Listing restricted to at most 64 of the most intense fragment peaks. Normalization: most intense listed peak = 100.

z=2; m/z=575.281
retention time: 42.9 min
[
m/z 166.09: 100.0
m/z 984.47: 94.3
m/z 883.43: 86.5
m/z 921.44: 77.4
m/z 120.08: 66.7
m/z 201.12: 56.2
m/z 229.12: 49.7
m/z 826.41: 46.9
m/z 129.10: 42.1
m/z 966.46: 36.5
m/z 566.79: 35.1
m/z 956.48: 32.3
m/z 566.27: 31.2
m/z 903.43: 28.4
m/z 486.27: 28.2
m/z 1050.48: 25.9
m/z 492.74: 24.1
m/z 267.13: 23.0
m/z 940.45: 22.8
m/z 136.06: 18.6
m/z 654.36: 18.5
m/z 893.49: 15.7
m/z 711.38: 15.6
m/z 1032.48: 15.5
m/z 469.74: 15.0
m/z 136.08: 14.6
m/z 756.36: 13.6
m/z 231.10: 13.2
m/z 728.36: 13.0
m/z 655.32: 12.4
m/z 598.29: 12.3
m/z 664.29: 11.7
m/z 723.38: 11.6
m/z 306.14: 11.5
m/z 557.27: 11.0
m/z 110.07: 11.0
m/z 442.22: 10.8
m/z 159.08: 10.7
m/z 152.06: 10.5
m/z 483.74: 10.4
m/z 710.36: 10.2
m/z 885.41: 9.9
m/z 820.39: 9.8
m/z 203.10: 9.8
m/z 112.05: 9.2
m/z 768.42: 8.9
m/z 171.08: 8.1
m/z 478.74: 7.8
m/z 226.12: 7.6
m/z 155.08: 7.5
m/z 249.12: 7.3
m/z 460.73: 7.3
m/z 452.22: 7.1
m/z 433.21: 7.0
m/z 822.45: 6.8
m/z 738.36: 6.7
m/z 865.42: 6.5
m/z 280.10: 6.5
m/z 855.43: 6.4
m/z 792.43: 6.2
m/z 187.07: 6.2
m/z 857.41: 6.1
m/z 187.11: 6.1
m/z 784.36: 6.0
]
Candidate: VETRPAGDGTF
Match probability: 0.99
Close rivals: none close
Molecular formula: C49H76N14O18; Calculated monoisotopic mass: 1148.5462 Da; Intensity explained: 72%; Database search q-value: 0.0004; Observed mass: 1148.547 Da
Explained peaks:
[
m/z 166.09: 100.0 y1
m/z 984.47: 94.3 b10
m/z 883.43: 86.5 b9
m/z 921.44: 77.4 y9
m/z 120.08: 66.7 immonium F
m/z 201.12: 56.2 a2
m/z 229.12: 49.7 b2
m/z 826.41: 46.9 b8
m/z 129.10: 42.1 unassigned
m/z 966.46: 36.5 b10-H2O
m/z 566.79: 35.1 unassigned
m/z 956.48: 32.3 a10
m/z 566.27: 31.2 p-H2O 2+
m/z 903.43: 28.4 y9-H2O
m/z 486.27: 28.2 b4
m/z 1050.48: 25.9 y10
m/z 492.74: 24.1 b10 2+
m/z 267.13: 23.0 y2
m/z 940.45: 22.8 unassigned
m/z 136.06: 18.6 unassigned
m/z 654.36: 18.5 b6
m/z 893.49: 15.7 unassigned
m/z 711.38: 15.6 b7
m/z 1032.48: 15.5 y10-H2O
m/z 469.74: 15.0 unassigned
m/z 136.08: 14.6 unassigned
m/z 756.36: 13.6 unassigned
m/z 231.10: 13.2 internal ET
m/z 728.36: 13.0 unassigned
m/z 655.32: 12.4 unassigned
m/z 598.29: 12.3 unassigned
m/z 664.29: 11.7 y7
m/z 723.38: 11.6 unassigned
m/z 306.14: 11.5 y3-H2O
m/z 557.27: 11.0 unassigned
m/z 110.07: 11.0 unassigned
m/z 442.22: 10.8 b9 2+
m/z 159.08: 10.7 internal GT
m/z 152.06: 10.5 unassigned
m/z 483.74: 10.4 b10-H2O 2+
m/z 710.36: 10.2 unassigned
m/z 885.41: 9.9 unassigned
m/z 820.39: 9.8 y8
m/z 203.10: 9.8 internal ET-CO
m/z 112.05: 9.2 unassigned
m/z 768.42: 8.9 unassigned
m/z 171.08: 8.1 unassigned
m/z 478.74: 7.8 unassigned
m/z 226.12: 7.6 internal PAG
m/z 155.08: 7.5 unassigned
m/z 249.12: 7.3 y2-H2O
m/z 460.73: 7.3 unassigned
m/z 452.22: 7.1 y9-H2O 2+
m/z 433.21: 7.0 b9-H2O 2+
m/z 822.45: 6.8 unassigned
m/z 738.36: 6.7 unassigned
m/z 865.42: 6.5 b9-H2O
m/z 280.10: 6.5 unassigned
m/z 855.43: 6.4 a9
m/z 792.43: 6.2 unassigned
m/z 187.07: 6.2 unassigned
m/z 857.41: 6.1 unassigned
m/z 187.11: 6.1 unassigned
m/z 784.36: 6.0 unassigned
]

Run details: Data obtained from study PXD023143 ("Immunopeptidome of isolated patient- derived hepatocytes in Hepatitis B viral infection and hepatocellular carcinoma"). The sample was prepared from Homo sapiens. Which protease was used? None; the peptides were measured undigested. These are HCD spectra acquired on Orbitrap Fusion Lumos.